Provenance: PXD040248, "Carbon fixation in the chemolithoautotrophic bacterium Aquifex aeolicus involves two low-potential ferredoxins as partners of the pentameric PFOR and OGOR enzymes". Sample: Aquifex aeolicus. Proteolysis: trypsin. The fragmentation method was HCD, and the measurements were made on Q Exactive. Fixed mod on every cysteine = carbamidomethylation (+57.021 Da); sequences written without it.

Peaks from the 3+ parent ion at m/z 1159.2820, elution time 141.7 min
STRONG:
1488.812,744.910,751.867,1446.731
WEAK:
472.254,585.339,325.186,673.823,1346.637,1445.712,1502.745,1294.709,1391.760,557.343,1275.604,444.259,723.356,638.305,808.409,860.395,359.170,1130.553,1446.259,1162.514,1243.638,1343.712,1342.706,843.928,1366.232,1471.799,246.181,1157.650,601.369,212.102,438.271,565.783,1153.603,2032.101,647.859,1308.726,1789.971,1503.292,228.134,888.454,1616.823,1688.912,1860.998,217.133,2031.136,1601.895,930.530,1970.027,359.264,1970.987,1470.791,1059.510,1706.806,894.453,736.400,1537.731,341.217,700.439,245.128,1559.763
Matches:
1. FPNLLCN(deam)GTSGIAVGLATSIPPHNLTEVGNALVK | 55%
2. PFNLLCN(deam)GTSGIAVGLATSIPPHNLTEVGNALVK | 45%
The order of two neighbouring residues is in doubt.
Precursor neutral mass: 3474.824 Da
Matched peaks (best match): 212.102 int PN, 217.133 a2+, 228.134 int NL, 245.128 b2+, 246.181 y2+, 325.186 int PNL, 341.217 int NLL, 359.170 b3+, 359.264 y3+, 438.271 int PNLL, 444.259 a4+, 472.254 b4+, 557.343 a5+, 585.339 b5+, 601.369 y6+, 647.859 y12++, 700.439 y7+, 736.400 y14-NH3++, 744.910 y14++, 860.395 b7+, 930.530 y9+, 1153.603 parent-NH3+++, 1157.650 y11+, 1162.514 b11+, 1275.604 b12+, 1294.709 y12+, 1308.726 y27++, 1346.637 b13+, 1366.232 y28++, 1391.760 y13+, 1445.712 b14+, 1446.259 y29++, 1470.791 y14-H2O+, 1471.799 y14-NH3+, 1488.812 y14+, 1601.895 y15+, 1688.912 y16+, 1789.971 y17+, 1860.998 y18+, 1970.987 b20-NH3+, 2031.136 y20+